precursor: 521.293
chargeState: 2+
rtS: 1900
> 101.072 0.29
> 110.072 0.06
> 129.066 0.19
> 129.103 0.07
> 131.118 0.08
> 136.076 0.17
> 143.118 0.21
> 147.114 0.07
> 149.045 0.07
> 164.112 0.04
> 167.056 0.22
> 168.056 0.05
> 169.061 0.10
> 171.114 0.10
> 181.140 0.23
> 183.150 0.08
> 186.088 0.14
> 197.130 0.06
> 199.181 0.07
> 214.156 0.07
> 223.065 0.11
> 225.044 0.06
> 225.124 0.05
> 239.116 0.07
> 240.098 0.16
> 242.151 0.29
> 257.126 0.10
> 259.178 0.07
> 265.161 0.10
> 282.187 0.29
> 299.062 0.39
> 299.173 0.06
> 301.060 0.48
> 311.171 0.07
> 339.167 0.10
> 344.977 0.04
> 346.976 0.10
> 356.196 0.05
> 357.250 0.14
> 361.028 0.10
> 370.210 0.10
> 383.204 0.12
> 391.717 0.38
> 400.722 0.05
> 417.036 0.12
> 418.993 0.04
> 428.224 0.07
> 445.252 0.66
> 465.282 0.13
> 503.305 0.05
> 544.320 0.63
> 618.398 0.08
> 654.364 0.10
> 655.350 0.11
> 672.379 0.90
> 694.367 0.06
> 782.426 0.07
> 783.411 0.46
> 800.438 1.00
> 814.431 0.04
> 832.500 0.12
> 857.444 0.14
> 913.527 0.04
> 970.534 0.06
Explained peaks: 101.072 [a2] | 129.066 [b2] | 136.076 [immonium Y] | 143.118 [GI-CO internal] | 164.112 [y1-NH3] | 171.114 [GI internal] | 181.140 [y1] | 214.156 [a3] | 242.151 [b3] | 257.126 [QQ internal] | 265.161 [y2-NH3] | 282.187 [y2] | 299.173 [GIQ internal] | 356.196 [QQV internal] | 370.210 [b4] | 391.717 [y6-H2O++] | 400.722 [y6++] | 428.224 [y3-NH3] | 445.252 [y3] | 544.320 [y4] | 654.364 [y5-H2O] | 655.350 [y5-NH3] | 672.379 [y5] | 782.426 [y6-H2O] | 783.411 [y6-NH3] | 800.438 [y6] | 913.527 [y7] | 970.534 [y8]
Best match: AGIQQVYTR[+6.0201]
Confidence: firm
PTMs: a heavy SILAC label on R9 | Chemical formula: C39[13C]6H74N14O14 | Monoisotopic mass: 1040.5710 Da | Explained intensity: 63% | Cleavages seen: 8 of 8 | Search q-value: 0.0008 | Protein match: Cullin-1 (CUL1, Q13616) | Position in protein: 26-34 | Neutral mass: 1040.571 Da | Order taken from the database: none

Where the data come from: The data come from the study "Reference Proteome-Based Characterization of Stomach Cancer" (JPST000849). Sample source (organism): Homo sapiens. The sample: strain: MKN-74; material: cells; health: stomach cancer; fraction: fraction 7. Digestion enzyme: trypsin. Measured on Q Exactive (HCD).